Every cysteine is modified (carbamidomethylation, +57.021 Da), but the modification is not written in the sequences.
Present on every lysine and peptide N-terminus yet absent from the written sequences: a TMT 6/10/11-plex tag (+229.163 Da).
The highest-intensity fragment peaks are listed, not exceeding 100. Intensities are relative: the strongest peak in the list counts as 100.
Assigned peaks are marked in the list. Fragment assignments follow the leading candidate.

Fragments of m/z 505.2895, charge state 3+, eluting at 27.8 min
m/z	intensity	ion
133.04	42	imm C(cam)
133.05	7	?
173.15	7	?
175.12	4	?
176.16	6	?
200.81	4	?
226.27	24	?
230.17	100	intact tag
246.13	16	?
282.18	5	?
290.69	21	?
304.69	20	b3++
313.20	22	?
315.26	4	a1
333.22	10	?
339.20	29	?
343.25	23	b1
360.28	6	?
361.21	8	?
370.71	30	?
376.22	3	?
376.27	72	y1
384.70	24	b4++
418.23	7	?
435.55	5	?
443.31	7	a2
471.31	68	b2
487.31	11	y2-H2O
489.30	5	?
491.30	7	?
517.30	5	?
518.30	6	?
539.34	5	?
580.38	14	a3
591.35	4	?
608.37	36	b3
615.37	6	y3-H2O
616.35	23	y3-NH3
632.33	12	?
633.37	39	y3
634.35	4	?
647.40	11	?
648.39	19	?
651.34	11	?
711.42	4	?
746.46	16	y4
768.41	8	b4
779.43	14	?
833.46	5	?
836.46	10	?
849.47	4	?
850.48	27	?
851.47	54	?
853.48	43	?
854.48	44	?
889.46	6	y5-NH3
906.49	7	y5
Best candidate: LQHCLQEK
Assignment confidence: 99%
PTMs: only the fixed ones
Bond coverage: 6 of 7
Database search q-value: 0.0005
From protein: Ankyrin repeat domain-containing protein 50 (ANKRD50, Q9ULJ7)
Location: 33-40
Order not fixed by the main ion series: Q6-E7

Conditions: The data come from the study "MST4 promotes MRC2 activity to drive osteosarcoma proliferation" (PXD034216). Species sampled: Homo sapiens. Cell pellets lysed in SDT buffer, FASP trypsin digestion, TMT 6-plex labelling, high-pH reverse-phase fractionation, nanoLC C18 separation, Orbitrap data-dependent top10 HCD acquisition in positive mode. Recorded for this sample: strain: SaOS-2; material: osteosarcoma cells; tmt mix: MST4 overexpression and empty vector control, three replicates each. The protein sample was treated with trypsin for digestion. Fragmentation was carried out by HCD, with Orbitrap Fusion as the instrument.